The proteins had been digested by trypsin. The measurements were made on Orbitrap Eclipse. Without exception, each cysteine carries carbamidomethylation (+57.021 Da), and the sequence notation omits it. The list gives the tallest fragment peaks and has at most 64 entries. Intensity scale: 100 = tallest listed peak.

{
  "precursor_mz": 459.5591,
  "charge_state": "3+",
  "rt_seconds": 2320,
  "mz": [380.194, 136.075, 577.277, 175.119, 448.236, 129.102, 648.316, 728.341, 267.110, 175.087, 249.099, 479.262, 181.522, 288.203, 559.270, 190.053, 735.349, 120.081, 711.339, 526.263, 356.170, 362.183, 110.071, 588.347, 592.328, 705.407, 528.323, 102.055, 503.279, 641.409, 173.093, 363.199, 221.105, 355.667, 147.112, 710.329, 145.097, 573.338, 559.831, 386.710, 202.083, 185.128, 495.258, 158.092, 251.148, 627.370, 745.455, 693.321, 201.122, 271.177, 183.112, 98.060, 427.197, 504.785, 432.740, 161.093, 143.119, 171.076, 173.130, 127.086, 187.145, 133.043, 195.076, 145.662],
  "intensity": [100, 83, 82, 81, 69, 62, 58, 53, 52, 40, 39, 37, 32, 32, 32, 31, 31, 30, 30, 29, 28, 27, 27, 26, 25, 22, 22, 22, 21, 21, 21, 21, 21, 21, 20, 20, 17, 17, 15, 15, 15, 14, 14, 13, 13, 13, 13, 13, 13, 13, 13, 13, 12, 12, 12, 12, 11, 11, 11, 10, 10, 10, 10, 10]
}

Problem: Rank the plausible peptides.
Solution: EHLVYSAECLR [99%]

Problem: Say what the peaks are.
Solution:
m/z 102.055: a1
m/z 110.071: imm H
m/z 133.043: imm C(cam)
m/z 136.075: imm Y
m/z 158.092: y1-NH3
m/z 175.119: y1
m/z 249.099: b2-H2O
m/z 267.110: b2
m/z 271.177: y2-NH3
m/z 288.203: y2
m/z 362.183: b3-H2O
m/z 380.194: b3
m/z 448.236: y3
m/z 479.262: b4
m/z 559.270: y4-H2O
m/z 577.277: y4
m/z 648.316: y5
m/z 711.339: b6-H2O
m/z 735.349: y6